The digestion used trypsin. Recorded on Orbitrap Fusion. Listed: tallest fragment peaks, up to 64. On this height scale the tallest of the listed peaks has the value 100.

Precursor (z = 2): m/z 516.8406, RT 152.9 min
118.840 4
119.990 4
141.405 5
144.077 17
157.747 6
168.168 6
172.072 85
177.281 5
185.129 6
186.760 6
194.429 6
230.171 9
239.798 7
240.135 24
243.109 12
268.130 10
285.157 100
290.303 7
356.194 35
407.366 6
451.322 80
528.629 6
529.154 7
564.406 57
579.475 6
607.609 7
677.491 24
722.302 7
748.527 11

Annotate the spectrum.
451.322	y1 +K[TMTpro]
564.406	y2 +L
677.491	y3 +L
748.527	y4 +A
172.072	b2 +GN
285.157	b3 +L
356.194	b4 +A
268.130	b3-NH3
144.077	a2
185.129	int. LA

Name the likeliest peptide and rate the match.
GNLALLK[TMTpro] (confident, 98%)

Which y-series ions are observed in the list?
y1, y2, y3 and y4.

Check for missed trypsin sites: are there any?
No.

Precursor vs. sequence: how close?
+0.3 ppm, based on a calculated m/z of 516.8405.

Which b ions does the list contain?
b2, b3 and b4.